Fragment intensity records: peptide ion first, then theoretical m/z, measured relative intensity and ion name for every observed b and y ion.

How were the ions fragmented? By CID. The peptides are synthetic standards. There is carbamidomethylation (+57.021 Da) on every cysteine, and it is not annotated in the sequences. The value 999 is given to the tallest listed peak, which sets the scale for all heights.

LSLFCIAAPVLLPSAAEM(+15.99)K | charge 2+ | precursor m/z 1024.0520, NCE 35
494.228 20 y4
565.265 10 y5
586.323 20 y11++
621.307 20 b5
734.391 30 b6
749.350 320 y7
805.428 30 b7
862.434 130 y8
876.465 150 b8
975.518 80 y9
1072.586 30 b10
1074.586 10 y10
1171.639 999 y11
1185.670 70 b11
1242.676 270 y12
1298.754 120 b12
1313.713 210 y13
1426.797 50 y14
1553.876 10 b15
1586.828 30 y15
1624.913 10 b16

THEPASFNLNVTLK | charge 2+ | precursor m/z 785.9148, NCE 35
239.114 100 b2
361.245 20 y3
368.156 340 b3
536.246 10 b5
574.356 30 y5
602.340 20 y11++
623.278 10 b6
656.320 20 b12++
666.862 30 y12++
687.440 40 y6
735.391 40 y13++
770.347 30 b7
801.483 50 y7
884.390 70 b8
948.551 50 y8
997.474 20 b9
1035.583 40 y9
1106.620 30 y10
1111.517 10 b10
1203.673 999 y11
1210.585 50 b11
1311.633 10 b12
1332.716 290 y12
1424.717 20 b13

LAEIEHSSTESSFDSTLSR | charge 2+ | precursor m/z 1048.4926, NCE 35
314.171 50 b3
375.235 40 y3
427.255 30 b4
476.283 60 y4
556.298 60 b5
563.315 609 y5
564.762 130 y10++
592.775 10 b11++
678.342 160 y6
693.357 330 b6
709.825 10 b13++
767.339 10 b14++
770.847 370 y14++
780.389 310 b7
825.410 160 y7
835.369 120 y15++
867.421 90 b8
891.911 310 y16++
912.442 280 y8
917.921 10 b17++
956.432 120 y17++
968.468 90 b9
991.951 100 y18++
999.474 639 y9
1097.511 230 b10
1128.517 310 y10
1184.543 80 b11
1229.564 370 y11
1271.575 50 b12
1316.596 789 y12
1403.629 999 y13
1418.643 50 b13
1533.670 440 b14
1540.687 609 y14
1620.702 50 b15
1669.730 190 y15
1721.750 10 b16
1834.834 30 b17
1911.857 10 y17
1921.866 20 b18

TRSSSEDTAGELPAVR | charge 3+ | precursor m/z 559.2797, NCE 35
175.119 24 y1
221.642 59 y4++
258.156 12 b2
260.130 12 b5++
274.187 12 y2
278.184 36 y5++
345.224 24 y3
371.216 59 y7++
382.164 12 b7++
406.735 36 y8++
432.688 107 b8++
442.277 785 y4
457.259 36 y9++
468.207 535 b9++
496.718 190 b10++
514.772 48 y10++
519.252 36 b5
555.361 48 y5
617.781 999 b12++
622.810 321 y12++
648.295 36 b6
666.326 36 y13++
684.404 95 y6
701.826 36 b14++
709.842 36 y14++
741.425 547 y7
751.360 226 b15++
763.322 36 b7
787.892 12 y15++
812.462 36 y8
864.369 59 b8
935.406 59 b9
992.428 24 b10
1121.471 24 b11
1234.555 12 b12

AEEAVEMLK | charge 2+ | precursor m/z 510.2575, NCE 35
147.113 71 y1
201.087 293 b2
260.197 192 y2
330.130 101 b3
391.237 81 y3
401.167 111 b4
410.218 40 y7++
474.739 797 y8++
500.235 172 b5
520.280 272 y4
619.348 212 y5
629.278 50 b6
690.385 303 y6
760.318 111 b7
819.428 999 y7
873.402 333 b8

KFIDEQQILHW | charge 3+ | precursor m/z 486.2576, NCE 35
205.097 170 y1
228.124 10 y3++
276.171 50 b2
284.666 140 y4++
317.166 30 b5++
342.156 280 y2
348.695 160 y5++
381.195 360 b6++
389.255 430 b3
412.724 100 y6++
445.224 729 b7++
455.240 999 y3
477.246 190 y7++
501.766 370 b8++
504.282 130 b4
534.759 130 y8++
558.308 180 b9++
568.324 729 y4
591.301 30 y9++
626.838 380 b10++
633.324 190 b5
664.835 50 y10++
696.383 350 y5
761.383 170 b6
889.441 170 b7
1002.525 20 b8

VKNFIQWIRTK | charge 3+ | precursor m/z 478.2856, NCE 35
147.113 40 y1
202.634 10 y3++
228.171 20 b2
248.160 30 y2
259.176 60 y4++
301.687 70 b5++
342.214 130 b3
352.216 160 y5++
365.716 40 b6++
404.262 230 y3
416.245 100 y6++
472.787 180 y7++
489.282 100 b4
515.298 20 b8++
517.346 490 y4
546.322 999 y8++
593.348 60 b9++
602.366 360 b5
603.343 130 y9++
643.872 70 b10++
667.391 500 y10++
703.425 719 y5
730.425 230 b6
831.484 60 y6
916.504 40 b7

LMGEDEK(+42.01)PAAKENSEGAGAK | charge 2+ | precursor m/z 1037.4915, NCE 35
346.208 10 y4
403.230 40 y5
431.196 10 b4
532.273 10 y6
546.223 40 b5
615.310 30 y13++
619.305 30 y7
675.265 20 b6
700.362 40 y14++
733.348 60 y8
764.884 90 y15++
822.397 80 y16++
845.371 90 b7
862.390 120 y9
886.919 10 y17++
915.429 170 y18++
964.439 10 b19++
980.949 50 y19++
990.485 140 y10
1013.461 30 b9
1061.522 90 y11
1084.498 60 b10
1132.559 40 y12
1212.593 70 b11
1229.612 999 y13
1341.635 20 b12
1399.718 110 y14
1455.678 20 b13
1528.760 40 y15
1643.787 10 y16
1671.753 40 b15
1799.812 20 b17

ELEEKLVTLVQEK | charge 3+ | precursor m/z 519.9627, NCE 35
243.134 30 b2
252.145 40 y4++
276.155 30 y2
308.687 150 y5++
359.211 669 y6++
371.703 10 b6++
372.177 10 b3
404.214 200 y3
408.745 100 y7++
421.237 100 b7++
465.287 20 y8++
471.761 50 b8++
501.219 100 b4
503.282 909 y4
528.303 30 b9++
529.334 100 y9++
577.837 30 b10++
593.856 140 y10++
616.366 350 y5
629.314 20 b5
641.866 20 b11++
658.377 260 y11++
706.388 50 b12++
714.919 20 y12++
717.414 999 y6
742.398 30 b6
816.483 50 y7
841.467 40 b7
942.514 10 b8

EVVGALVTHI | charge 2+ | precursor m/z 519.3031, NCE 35
229.118 177 b2
269.161 97 y2
328.187 97 b3
370.208 435 y3
385.208 32 b4
405.248 725 y8++
453.756 886 b9++
454.782 274 y9++
456.245 97 b5
469.277 999 y4
569.329 113 b6
582.361 822 y5
653.398 113 y6
668.398 64 b7
710.420 709 y7
769.445 64 b8
809.488 451 y8
906.504 161 b9

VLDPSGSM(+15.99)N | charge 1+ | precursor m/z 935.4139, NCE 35
367.128 10 y3
424.150 30 y4
511.182 30 y5
512.271 10 b5
569.293 40 b6
608.234 999 y6
656.325 160 b7
723.261 589 y7
803.360 450 b8
836.345 20 y8

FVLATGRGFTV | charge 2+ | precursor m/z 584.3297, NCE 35
219.134 320 y2
247.144 430 b2
318.677 50 y6++
360.228 290 b3
369.201 20 y7++
401.732 20 b8++
404.719 20 y8++
431.265 250 b4
461.261 360 y9++
475.266 30 b9++
510.795 150 y10++
532.313 440 b5
579.325 90 y5
636.346 889 y6
737.394 979 y7
808.431 589 y8
921.515 999 y9
1020.584 60 y10